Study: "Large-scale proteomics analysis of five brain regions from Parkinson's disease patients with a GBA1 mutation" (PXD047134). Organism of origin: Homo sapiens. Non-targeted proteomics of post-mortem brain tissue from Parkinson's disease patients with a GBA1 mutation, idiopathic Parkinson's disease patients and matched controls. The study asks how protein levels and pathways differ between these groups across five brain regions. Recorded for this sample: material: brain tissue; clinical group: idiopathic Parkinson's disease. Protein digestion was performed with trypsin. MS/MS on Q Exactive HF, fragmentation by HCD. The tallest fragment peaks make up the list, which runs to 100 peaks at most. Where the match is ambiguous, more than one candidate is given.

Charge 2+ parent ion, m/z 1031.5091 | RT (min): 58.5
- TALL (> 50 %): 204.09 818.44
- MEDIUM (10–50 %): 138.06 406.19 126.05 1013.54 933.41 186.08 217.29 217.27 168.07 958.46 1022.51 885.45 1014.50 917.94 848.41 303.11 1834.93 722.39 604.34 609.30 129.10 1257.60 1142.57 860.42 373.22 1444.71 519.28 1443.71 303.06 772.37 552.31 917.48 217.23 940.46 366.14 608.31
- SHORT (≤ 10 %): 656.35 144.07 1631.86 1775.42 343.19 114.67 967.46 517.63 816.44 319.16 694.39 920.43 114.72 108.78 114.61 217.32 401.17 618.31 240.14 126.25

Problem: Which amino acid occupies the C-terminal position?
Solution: K (lysine).

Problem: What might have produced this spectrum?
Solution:
  VKDEFSVDKEASAHISGDK (confidence 0.98)

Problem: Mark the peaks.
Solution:
| m/z | ion |
|---|---|
| 406.19 | y4+ |
| 958.46 | b18++ |
| 1022.51 | precursor-H2O++ |
| 885.45 | y9+ |
| 1014.50 | y10+ |
| 917.94 | y17++ |
| 129.10 | y1-H2O+ |
| 1257.60 | y12+ |
| 1142.57 | y11+ |
| 860.42 | y16++ |
| 1444.71 | y14+ iso1 |
| 519.28 | y5+ |
| 1443.71 | y14+ |
| 772.37 | b14++ |
| 656.35 | y6+ |
| 343.19 | b3+ |
| 319.16 | y3+ |
| 920.43 | b8+ |

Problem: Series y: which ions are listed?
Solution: y3, y4, y5, y6, y9, y10, y11, y12, y14, y16 and y17.